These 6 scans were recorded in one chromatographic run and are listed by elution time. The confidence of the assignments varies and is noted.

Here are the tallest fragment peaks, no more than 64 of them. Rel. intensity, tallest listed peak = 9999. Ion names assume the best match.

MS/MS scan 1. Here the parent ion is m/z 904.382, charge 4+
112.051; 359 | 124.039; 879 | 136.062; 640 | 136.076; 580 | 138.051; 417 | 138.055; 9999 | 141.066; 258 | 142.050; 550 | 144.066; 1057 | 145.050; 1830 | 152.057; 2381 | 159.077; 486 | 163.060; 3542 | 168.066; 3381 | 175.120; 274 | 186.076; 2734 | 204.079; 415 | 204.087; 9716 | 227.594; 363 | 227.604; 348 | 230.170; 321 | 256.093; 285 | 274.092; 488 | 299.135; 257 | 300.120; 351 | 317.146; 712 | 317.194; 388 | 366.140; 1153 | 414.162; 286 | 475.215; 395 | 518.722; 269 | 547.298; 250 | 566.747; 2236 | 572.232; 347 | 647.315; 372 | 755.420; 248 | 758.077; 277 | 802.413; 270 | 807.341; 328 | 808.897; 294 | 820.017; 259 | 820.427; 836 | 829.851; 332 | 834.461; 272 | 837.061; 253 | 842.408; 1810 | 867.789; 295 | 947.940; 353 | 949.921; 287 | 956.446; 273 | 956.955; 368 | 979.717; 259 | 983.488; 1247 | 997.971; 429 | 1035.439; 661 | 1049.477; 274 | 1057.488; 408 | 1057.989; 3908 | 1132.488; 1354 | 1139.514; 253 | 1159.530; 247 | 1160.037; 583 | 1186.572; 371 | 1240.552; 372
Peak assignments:
m/z 175.120: y1
m/z 317.194: y3
m/z 647.315: y6
m/z 807.341: y7
m/z 1035.439: y9
m/z 1132.488: y10
m/z 566.747: y10++
m/z 138.055: oxonium HexNAc fragment
m/z 144.066: oxonium HexNAc fragment
m/z 168.066: oxonium HexNAc-2H2O
m/z 186.076: oxonium HexNAc-H2O
m/z 204.087: oxonium HexNAc
m/z 366.140: oxonium HexHexNAc
m/z 956.446: Y0++
m/z 1057.989: Y1++
m/z 1159.530: Y2++
m/z 1240.552: Y3++
m/z 136.076: imm(Y)
m/z 230.170: cleaved tag
m/z 956.955: Y0++ isotope
m/z 1160.037: Y2++ isotope
Proposed peptide: (+229.16)-NATTYPPMC(+57.02)SQDAAR, glycosylated (about 1703 Da of glycan, composition uncertain)
Conf.: 0.90
Competing matches: nothing close

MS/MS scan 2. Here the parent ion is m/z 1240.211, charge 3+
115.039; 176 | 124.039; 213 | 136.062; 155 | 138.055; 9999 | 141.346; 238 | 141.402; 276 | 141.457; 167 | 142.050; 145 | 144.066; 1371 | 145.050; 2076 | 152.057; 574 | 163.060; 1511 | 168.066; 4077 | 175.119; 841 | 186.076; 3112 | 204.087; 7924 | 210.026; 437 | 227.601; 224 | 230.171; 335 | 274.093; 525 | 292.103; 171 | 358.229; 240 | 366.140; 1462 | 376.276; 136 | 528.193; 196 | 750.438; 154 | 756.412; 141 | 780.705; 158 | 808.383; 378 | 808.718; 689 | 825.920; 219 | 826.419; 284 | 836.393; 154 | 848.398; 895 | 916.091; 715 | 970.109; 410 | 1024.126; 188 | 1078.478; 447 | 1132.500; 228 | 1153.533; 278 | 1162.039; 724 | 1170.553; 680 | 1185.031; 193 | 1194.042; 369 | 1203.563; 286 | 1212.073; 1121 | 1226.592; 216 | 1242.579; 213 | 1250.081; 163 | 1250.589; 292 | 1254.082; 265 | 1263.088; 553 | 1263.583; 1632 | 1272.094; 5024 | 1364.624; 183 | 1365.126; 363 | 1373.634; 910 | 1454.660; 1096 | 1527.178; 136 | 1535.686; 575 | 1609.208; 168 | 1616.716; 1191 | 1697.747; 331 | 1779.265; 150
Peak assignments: no ion series assigned
Proposed peptide: no reliable match

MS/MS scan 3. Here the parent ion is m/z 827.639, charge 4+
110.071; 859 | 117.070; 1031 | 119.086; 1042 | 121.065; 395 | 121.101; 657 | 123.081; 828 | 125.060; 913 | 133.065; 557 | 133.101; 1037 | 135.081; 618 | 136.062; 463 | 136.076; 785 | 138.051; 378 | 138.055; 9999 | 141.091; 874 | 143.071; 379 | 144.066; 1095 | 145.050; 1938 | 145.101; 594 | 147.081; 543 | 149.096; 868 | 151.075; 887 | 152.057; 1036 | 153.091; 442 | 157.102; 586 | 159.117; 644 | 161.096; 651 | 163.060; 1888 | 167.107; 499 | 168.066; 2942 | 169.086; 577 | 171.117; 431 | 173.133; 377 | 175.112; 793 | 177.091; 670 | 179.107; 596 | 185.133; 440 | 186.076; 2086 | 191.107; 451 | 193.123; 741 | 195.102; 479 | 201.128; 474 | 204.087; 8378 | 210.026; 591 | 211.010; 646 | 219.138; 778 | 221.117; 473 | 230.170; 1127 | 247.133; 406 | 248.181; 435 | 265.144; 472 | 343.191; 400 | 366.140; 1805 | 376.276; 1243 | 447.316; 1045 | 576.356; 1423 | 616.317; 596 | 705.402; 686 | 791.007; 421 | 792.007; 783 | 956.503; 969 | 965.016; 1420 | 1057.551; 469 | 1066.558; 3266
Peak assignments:
m/z 376.276: y1
m/z 447.316: y2
m/z 576.356: y3
m/z 705.402: y4
m/z 138.055: oxonium HexNAc fragment
m/z 144.066: oxonium HexNAc fragment
m/z 168.066: oxonium HexNAc-2H2O
m/z 186.076: oxonium HexNAc-H2O
m/z 204.087: oxonium HexNAc
m/z 366.140: oxonium HexHexNAc
m/z 965.016: Y0++
m/z 1066.558: Y1++
m/z 136.076: imm(Y)
m/z 230.170: cleaved tag
Proposed peptide: (+229.16)-SVLENTTSYEEAK(+229.16) plus an N-glycan near 1379 Da; its composition is open
Conf.: 0.90
Competing matches: nothing close

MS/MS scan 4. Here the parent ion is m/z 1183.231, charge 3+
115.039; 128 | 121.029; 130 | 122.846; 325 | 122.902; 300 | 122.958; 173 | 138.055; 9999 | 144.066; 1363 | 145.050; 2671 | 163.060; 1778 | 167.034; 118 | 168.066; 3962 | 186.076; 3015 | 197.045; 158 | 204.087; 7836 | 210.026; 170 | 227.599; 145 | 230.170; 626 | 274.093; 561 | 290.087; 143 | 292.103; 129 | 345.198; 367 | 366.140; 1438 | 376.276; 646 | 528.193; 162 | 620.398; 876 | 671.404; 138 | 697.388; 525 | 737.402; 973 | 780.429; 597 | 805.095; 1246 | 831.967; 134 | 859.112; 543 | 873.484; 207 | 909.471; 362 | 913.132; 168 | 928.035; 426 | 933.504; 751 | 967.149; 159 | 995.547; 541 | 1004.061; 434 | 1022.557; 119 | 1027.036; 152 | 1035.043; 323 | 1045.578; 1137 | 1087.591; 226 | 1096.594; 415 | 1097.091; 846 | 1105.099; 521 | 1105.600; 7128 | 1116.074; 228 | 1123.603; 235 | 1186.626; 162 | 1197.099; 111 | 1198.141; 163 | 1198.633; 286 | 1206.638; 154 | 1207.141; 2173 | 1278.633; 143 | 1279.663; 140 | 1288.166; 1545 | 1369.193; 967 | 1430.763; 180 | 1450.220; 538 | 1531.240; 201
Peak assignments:
m/z 376.276: y1
m/z 620.398: y3
m/z 780.429: y4
m/z 909.471: y5
m/z 1022.557: y6
m/z 1123.603: y7
m/z 831.967: y12++
m/z 345.198: b1
m/z 671.404: b4
m/z 1105.600: y7-H2O
m/z 138.055: oxonium HexNAc fragment
m/z 144.066: oxonium HexNAc fragment
m/z 168.066: oxonium HexNAc-2H2O
m/z 186.076: oxonium HexNAc-H2O
m/z 204.087: oxonium HexNAc
m/z 366.140: oxonium HexHexNAc
m/z 528.193: oxonium Hex2HexNAc
m/z 737.402: Y1+++
m/z 805.095: Y2+++
m/z 859.112: Y3+++
m/z 913.132: Y4+++
m/z 967.149: Y5+++
m/z 1004.061: Y0++
m/z 1207.141: Y2++
m/z 1288.166: Y3++
m/z 1369.193: Y4++
m/z 1450.220: Y5++
m/z 230.170: cleaved tag
Proposed peptide: (+229.16)-DIGRNVTIEC(+57.02)PFK(+229.16), glycosylated (about 1541 Da of glycan, composition uncertain)
Conf.: 0.90
Competing matches: nothing close

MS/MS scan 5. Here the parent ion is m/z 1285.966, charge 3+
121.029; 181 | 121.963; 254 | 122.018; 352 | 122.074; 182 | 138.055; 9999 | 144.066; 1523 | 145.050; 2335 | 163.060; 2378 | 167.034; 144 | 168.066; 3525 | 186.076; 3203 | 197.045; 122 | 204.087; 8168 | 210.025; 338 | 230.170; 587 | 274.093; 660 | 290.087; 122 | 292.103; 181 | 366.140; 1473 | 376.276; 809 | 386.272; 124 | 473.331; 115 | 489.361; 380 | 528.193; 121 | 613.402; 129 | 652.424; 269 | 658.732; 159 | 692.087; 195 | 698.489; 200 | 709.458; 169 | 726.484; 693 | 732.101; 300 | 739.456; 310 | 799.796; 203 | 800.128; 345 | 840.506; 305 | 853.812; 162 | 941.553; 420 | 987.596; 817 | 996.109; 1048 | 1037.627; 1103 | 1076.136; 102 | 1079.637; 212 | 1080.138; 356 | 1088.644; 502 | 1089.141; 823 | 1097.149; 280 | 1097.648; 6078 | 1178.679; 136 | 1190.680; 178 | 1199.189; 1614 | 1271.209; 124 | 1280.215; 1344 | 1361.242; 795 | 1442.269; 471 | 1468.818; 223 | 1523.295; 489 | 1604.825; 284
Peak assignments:
m/z 376.276: y1
m/z 489.361: y2
m/z 652.424: y3
m/z 739.456: y4
m/z 840.506: y5
m/z 941.553: y6
m/z 386.272: b1
m/z 613.402: b3
m/z 726.484: b4
m/z 709.458: b4-NH3
m/z 698.489: a4
m/z 138.055: oxonium HexNAc fragment
m/z 144.066: oxonium HexNAc fragment
m/z 168.066: oxonium HexNAc-2H2O
m/z 186.076: oxonium HexNAc-H2O
m/z 204.087: oxonium HexNAc
m/z 366.140: oxonium HexHexNAc
m/z 528.193: oxonium Hex2HexNAc
m/z 732.101: Y1+++
m/z 799.796: Y2+++
m/z 853.812: Y3+++
m/z 996.109: Y0++
m/z 1097.648: Y1++
m/z 1199.189: Y2++
m/z 1280.215: Y3++
m/z 1361.242: Y4++
m/z 1442.269: Y5++
m/z 230.170: cleaved tag
m/z 800.128: Y2+++ isotope
Proposed peptide: (+229.16)-RNILPNITTSYLK(+229.16) with an N-glycan of about 1865 Da, composition not settled
Conf.: 0.90
Competing matches: nothing close

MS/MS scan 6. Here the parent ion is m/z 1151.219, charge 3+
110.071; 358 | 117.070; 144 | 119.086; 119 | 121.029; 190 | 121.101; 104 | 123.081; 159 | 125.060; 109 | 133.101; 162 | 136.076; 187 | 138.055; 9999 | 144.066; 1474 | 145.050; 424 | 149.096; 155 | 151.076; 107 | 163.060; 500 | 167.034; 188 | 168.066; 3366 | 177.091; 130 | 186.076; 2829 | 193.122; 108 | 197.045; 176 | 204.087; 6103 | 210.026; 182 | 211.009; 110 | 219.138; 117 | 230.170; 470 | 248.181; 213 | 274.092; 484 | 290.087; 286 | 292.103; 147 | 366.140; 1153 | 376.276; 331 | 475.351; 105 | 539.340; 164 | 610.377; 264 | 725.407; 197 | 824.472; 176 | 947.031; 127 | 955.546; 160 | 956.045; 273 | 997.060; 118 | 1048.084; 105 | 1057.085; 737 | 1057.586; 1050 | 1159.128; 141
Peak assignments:
m/z 376.276: y1
m/z 539.340: y2
m/z 610.377: y3
m/z 725.407: y4
m/z 824.472: y5
m/z 138.055: oxonium HexNAc fragment
m/z 144.066: oxonium HexNAc fragment
m/z 168.066: oxonium HexNAc-2H2O
m/z 186.076: oxonium HexNAc-H2O
m/z 204.087: oxonium HexNAc
m/z 366.140: oxonium HexHexNAc
m/z 955.546: Y0++
m/z 1057.085: Y1++
m/z 136.076: imm(Y)
m/z 230.170: cleaved tag
m/z 956.045: Y0++ isotope
m/z 1057.586: Y1++ isotope
Proposed peptide: (+229.16)-AGPNGTLFVVDAYK(+229.16), glycosylated (about 1541 Da of glycan, composition uncertain), taking the precursor as the M+1 isotope peak
Conf.: 0.90
Competing matches: nothing close

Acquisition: The sample analysed here came from Mus musculus. Sample conditions: strain: C57BL/6N; material: small intestine; extract: glycopeptide enriched (ZIC-HILIC); sex: 5 male and 5 female mice plus pooled reference in one TMT set. The peptides result from digestion with trypsin. The peptide ions were fragmented by HCD; the mass spectrometer was Orbitrap Exploris 240.